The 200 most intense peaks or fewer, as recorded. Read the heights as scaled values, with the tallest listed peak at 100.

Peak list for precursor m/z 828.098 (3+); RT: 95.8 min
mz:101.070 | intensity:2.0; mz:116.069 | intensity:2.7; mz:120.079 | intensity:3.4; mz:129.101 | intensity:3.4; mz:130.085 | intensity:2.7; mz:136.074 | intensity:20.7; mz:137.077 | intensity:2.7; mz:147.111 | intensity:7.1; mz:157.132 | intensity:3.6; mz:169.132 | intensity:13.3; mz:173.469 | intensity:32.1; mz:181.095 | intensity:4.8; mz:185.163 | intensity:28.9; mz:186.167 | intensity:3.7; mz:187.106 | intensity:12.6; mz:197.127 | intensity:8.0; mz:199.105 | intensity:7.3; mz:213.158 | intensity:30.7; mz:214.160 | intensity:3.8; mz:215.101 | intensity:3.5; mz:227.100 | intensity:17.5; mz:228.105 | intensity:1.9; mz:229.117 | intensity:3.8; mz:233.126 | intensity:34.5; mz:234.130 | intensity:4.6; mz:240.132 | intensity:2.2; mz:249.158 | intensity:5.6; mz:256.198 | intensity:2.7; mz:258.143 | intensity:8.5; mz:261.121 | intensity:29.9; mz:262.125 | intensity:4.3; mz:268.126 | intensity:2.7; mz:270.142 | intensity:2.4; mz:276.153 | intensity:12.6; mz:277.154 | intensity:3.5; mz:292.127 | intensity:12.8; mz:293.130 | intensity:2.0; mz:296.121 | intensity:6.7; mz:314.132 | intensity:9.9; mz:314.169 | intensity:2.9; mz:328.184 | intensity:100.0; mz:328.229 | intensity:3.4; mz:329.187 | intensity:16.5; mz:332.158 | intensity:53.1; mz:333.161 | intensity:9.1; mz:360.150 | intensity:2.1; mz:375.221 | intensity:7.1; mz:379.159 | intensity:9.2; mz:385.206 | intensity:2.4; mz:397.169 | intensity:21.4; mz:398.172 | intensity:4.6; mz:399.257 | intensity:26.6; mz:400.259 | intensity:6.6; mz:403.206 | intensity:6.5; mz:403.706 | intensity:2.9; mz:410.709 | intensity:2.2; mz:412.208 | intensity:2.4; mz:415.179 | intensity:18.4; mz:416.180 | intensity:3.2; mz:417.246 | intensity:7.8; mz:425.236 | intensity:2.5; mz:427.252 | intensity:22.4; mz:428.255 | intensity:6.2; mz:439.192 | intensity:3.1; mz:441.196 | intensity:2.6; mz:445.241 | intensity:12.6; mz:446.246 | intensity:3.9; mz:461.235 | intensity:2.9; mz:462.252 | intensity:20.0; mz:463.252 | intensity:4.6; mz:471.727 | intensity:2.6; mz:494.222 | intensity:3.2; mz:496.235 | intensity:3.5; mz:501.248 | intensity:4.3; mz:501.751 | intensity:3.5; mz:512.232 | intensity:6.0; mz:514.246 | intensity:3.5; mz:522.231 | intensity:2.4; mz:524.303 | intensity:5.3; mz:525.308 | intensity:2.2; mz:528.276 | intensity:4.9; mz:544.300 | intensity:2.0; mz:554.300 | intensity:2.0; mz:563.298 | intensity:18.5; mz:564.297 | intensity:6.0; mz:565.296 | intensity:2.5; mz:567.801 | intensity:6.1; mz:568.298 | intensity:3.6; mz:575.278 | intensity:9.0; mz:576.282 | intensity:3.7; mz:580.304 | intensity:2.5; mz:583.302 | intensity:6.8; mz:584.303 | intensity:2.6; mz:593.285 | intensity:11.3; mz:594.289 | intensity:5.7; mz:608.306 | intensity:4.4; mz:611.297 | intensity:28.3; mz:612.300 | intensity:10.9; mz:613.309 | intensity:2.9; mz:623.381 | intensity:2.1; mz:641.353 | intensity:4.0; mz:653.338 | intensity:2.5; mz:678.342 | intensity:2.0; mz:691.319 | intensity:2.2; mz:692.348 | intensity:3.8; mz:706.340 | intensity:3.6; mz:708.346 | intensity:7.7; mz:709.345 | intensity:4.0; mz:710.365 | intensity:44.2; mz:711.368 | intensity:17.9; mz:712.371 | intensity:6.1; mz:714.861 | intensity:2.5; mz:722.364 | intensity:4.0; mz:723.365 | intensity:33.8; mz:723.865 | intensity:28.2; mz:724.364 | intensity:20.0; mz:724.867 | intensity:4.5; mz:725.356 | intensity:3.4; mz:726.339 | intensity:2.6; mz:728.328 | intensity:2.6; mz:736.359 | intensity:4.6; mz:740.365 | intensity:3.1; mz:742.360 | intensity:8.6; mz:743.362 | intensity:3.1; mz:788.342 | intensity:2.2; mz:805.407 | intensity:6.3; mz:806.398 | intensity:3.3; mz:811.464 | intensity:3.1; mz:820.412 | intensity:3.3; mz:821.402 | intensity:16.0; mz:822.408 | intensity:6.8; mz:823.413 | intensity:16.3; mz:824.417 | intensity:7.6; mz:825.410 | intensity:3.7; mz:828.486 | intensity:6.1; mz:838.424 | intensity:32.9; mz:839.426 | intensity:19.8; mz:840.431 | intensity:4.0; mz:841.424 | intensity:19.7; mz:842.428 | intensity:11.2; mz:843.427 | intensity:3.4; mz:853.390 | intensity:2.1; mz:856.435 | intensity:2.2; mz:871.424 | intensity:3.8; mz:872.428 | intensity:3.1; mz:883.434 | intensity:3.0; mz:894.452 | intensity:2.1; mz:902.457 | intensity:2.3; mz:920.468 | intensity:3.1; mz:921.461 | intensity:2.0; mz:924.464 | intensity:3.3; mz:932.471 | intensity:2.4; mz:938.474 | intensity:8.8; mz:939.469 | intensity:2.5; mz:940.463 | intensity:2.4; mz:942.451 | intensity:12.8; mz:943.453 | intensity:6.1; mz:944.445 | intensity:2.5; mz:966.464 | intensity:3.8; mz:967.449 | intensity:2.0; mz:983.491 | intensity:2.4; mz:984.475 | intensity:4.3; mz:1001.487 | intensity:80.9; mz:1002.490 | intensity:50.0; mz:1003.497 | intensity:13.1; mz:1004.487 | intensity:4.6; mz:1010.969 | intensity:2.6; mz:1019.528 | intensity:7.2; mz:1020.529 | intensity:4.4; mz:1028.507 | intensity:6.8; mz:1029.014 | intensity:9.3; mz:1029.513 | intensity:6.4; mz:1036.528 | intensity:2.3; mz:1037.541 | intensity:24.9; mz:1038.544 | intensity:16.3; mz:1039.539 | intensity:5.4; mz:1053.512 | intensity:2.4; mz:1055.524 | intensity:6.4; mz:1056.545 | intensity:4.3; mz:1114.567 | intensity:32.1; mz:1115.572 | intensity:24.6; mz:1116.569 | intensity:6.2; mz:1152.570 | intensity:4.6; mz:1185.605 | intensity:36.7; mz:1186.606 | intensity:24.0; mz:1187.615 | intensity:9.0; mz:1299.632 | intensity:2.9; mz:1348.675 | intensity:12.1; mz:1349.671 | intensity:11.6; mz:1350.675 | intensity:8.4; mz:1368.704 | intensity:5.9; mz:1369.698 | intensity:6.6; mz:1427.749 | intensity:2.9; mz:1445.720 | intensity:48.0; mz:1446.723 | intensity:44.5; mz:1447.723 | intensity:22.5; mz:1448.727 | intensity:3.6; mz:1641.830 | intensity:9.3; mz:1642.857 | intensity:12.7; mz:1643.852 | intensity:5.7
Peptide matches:
#1 VLDVPESTPVPYAIYQFTSVEK 99%
Theoretical neutral mass: 2481.2679 Da | Intensity explained: 81% | Bonds covered: 18 of 21 | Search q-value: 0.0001 | Protein: Cadherin-17 (H4Q32_017559, A0ABQ8LZ38) | Taxon: Labeo rohita | Precursor neutral mass: 2481.272 Da
Annotated peaks: 328.18 -> b3; 1001.49 -> y8; 332.16 -> internal-PYA; 1002.49 -> y8 isotope; 1445.72 -> y12; 1446.72 -> y12 isotope; 710.37 -> y6; 1185.61 -> y10; 233.13 -> internal-PY-CO; 723.37 -> y12++; 838.42 -> y7; 1114.57 -> y9; 213.16 -> b2; 261.12 -> internal-PY; 185.16 -> a2; 611.30 -> internal-PESTPV; 723.87 -> y12++ isotope; 399.26 -> a4; 1037.54 -> b10; 1115.57 -> y9 isotope; 1186.61 -> y10 isotope; 1447.72 -> y12 2nd isotope; 427.25 -> b4; 136.07 -> imm Y; 462.25 -> y4; 724.36 -> y12++ 2nd isotope; 839.43 -> y7 isotope; 841.42 -> b8; 563.30 -> y5; 415.18 -> internal-PEST; 711.37 -> y6 isotope; 227.10 -> internal-PE; 329.19 -> b3 isotope; 823.41 -> b8-H2O; 1038.54 -> b10 isotope; 821.40 -> y7-NH3; 169.13 -> internal-VP-CO; 1003.50 -> y8 2nd isotope; 292.13 -> internal-YQ; 276.15 -> y2; 187.11 -> internal-SV; 445.24 -> internal-PYAI; 1348.68 -> y11; 1349.67 -> y11 isotope; 842.43 -> b8 isotope; 612.30 -> internal-PESTPV isotope; 314.13 -> internal-PES; 1029.01 -> y18++ isotope; 1641.83 -> y14; 333.16 -> internal-PYA isotope; 1187.62 -> y10 2nd isotope; 938.47 -> b9; 258.14 -> y2-H2O; 1350.68 -> y11 2nd isotope; 197.13 -> internal-VP; 824.42 -> b8-H2O isotope; 199.11 -> internal-TP; 1019.53 -> b10-H2O; 375.22 -> y3; 147.11 -> y1; 1028.51 -> y18++; 822.41 -> y7-NH3 isotope; 296.12 -> internal-PES-H2O; 1369.70 -> b13 isotope; 400.26 -> a4 isotope; 1029.51 -> y18++ 2nd isotope; 428.26 -> b4 isotope; 1116.57 -> y9 2nd isotope; 712.37 -> y6 2nd isotope; 512.23 -> internal-PESTP; 564.30 -> y5 isotope; 1368.70 -> b13; 249.16 -> internal-IY-CO; 1039.54 -> b10 2nd isotope; 524.30 -> b5; 528.28 -> internal-PVPYA; 181.10 -> internal-TP-H2O; 234.13 -> internal-PY-CO isotope; 463.25 -> y4 isotope; 736.36 -> internal-PYAIYQ; 724.87 -> y12++ 3rd isotope; 608.31 -> internal-PYAIY; 1020.53 -> b10-H2O isotope; 262.13 -> internal-PY isotope; 501.25 -> y8++; 722.36 -> b7-H2O; 840.43 -> y7 2nd isotope; 446.25 -> internal-PYAI isotope; 214.16 -> b2 isotope; 229.12 -> internal-LD; 186.17 -> a2 isotope; 1448.73 -> y12 3rd isotope; 277.15 -> internal-IY; 215.10 -> internal-DV; 501.75 -> y8++ isotope; 120.08 -> imm F; 843.43 -> b8 2nd isotope; 129.10 -> y1-H2O; 820.41 -> y7-H2O; 416.18 -> internal-PEST isotope; 920.47 -> b9-H2O; 439.19 -> internal-YQF; 613.31 -> internal-PESTPV 2nd isotope; 130.09 -> y1-NH3; 137.08 -> imm Y isotope; 441.20 -> internal-DVPE; 425.24 -> internal-LDVP; 939.47 -> b9 isotope; 565.30 -> y5 2nd isotope; 385.21 -> internal-STPV; 525.31 -> b5 isotope; 410.71 -> y7-H2O++; 293.13 -> internal-YQ isotope; 101.07 -> imm Q; 228.11 -> internal-PE isotope

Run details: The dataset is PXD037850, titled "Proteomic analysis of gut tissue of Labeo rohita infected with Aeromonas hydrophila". Source organism: Labeo rohita. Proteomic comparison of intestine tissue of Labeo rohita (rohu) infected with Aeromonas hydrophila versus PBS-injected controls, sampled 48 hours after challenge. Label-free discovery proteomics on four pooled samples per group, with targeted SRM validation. Sample conditions: material: intestine tissue; treatment: vehicle (PBS injection); time: 48 hours post infection. enzyme=trypsin. Spectra were acquired by HCD fragmentation; the instrument was Orbitrap Fusion.